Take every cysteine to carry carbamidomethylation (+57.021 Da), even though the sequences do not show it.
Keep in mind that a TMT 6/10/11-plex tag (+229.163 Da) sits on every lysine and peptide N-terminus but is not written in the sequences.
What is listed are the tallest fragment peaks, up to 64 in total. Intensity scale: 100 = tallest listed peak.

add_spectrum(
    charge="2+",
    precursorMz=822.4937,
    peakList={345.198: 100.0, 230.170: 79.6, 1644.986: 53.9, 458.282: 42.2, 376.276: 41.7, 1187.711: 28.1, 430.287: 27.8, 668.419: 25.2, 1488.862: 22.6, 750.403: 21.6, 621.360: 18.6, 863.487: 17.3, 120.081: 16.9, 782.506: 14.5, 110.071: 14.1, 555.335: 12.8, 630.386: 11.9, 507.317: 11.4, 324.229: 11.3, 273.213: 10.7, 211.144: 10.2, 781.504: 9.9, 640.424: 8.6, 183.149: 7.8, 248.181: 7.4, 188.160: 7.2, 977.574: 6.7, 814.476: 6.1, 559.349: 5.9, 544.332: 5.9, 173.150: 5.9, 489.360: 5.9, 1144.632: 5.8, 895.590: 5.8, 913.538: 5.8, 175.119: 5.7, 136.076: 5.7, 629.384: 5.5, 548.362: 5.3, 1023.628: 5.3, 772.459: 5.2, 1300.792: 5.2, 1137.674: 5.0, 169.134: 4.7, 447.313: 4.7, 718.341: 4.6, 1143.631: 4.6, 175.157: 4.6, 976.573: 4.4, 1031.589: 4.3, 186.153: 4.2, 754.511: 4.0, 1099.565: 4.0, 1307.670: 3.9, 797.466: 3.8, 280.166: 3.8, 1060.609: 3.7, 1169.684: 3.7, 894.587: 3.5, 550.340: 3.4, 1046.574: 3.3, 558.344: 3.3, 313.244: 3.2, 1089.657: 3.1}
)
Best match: DLPLLIENMK
Confidence: firm, 99%
Modified residues: only the fixed ones | Monoisotopic mass: 1642.9734 Da | Precursor error: -0.3 ppm | Explained intensity: 58% | Bonds covered: 9 of 9 | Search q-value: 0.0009 | Protein's organism: Homo sapiens | Measured neutral mass: 1642.973 Da | Residues the ladder does not order: none
Labelled peaks: [(183.15, "int LP-CO"), (211.14, "int LP"), (230.17, "cleaved tag"), (324.23, "int LPL"), (345.20, "b1"), (376.28, "y1"), (430.29, "a2"), (458.28, "b2"), (507.32, "y2"), (555.34, "b3"), (621.36, "y3"), (640.42, "a4"), (668.42, "b4"), (750.40, "y4"), (781.50, "b5"), (863.49, "y5"), (894.59, "b6"), (976.57, "y6"), (1023.63, "b7"), (1089.66, "y7"), (1137.67, "b8"), (1169.68, "y8-NH3")]

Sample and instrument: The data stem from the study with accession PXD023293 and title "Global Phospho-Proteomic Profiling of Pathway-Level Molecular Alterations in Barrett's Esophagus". Source organism: Homo sapiens. Recorded for this sample: material: esophageal biopsy; multiplexed: Barrett's esophagus, paired adjacent normal and non-Barrett's control biopsies. Digestion enzyme: trypsin. Which instrument? Q Exactive HF-X. Processing: isotope clusters collapsed and converted to charge 1; other peaks left as measured.